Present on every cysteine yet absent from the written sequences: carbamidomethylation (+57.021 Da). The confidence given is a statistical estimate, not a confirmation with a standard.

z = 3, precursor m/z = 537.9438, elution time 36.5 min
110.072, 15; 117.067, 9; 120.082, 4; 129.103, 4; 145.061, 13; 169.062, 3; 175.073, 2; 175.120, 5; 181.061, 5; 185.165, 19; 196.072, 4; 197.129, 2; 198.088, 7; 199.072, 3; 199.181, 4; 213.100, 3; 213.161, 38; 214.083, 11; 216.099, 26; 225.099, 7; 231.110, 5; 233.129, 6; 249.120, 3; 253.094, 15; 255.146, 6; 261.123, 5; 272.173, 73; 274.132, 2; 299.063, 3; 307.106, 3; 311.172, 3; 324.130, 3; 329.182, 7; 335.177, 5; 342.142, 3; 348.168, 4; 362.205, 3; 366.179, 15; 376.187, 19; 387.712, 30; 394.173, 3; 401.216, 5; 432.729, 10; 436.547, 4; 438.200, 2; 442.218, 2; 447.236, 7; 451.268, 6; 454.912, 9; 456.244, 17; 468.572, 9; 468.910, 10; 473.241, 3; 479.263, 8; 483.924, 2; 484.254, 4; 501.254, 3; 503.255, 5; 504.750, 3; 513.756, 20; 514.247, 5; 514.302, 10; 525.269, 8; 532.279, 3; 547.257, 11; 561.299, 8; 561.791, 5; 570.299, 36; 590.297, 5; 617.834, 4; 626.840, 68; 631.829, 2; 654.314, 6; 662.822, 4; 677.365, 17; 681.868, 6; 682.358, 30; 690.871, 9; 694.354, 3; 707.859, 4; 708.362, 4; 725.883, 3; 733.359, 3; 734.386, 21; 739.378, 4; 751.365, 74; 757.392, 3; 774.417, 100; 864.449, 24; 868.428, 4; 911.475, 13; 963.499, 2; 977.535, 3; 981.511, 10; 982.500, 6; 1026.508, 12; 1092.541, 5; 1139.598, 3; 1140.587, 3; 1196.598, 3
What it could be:
1) GSSQLIDHPYLEPR, probability 0.99
Elemental formula: C71H110N20O23 | Mass error: +2.7 ppm | Intensity explained: 63% | Source protein: Serine/threonine-protein phosphatase 2A activator (PTPA, Q15257) | Organism: Homo sapiens | Order taken from the database: G1-S2
Marked peaks: Imm-H 110.072; a2 117.067; b2 145.061; int. SS 175.073; y1 175.120; int. SQ-H2O 198.088; b3-H2O 214.083; int. SQ 216.099; int. DH-CO 225.099; int. PY-CO 233.129; int. DH 253.094; y2-NH3 255.146; int. PY 261.123; y2 272.173; int. SQL-H2O 311.172; int. SQL 329.182; b4-H2O 342.142; int. IDH 366.179; y6++ 387.712; y3 401.216; y7-H2O++ 447.236; y7++ 456.244; b5 473.241; int. LIDH 479.263; int. PYLE 503.255; y8-H2O++ 504.750; y8++ 513.756; y4 514.302; y9-H2O++ 561.299; y9-NH3++ 561.791; y9++ 570.299; y10-H2O++ 617.834; y10++ 626.840; y5 677.365; y11-H2O++ 681.868; y11-NH3++ 682.358; y11++ 690.871; y12++ 734.386; y6-NH3 757.392; y6 774.417; y7 911.475; y8 1026.508; y9 1139.598

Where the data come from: Sample source (organism): Homo sapiens. Peptide fragmentation: HCD.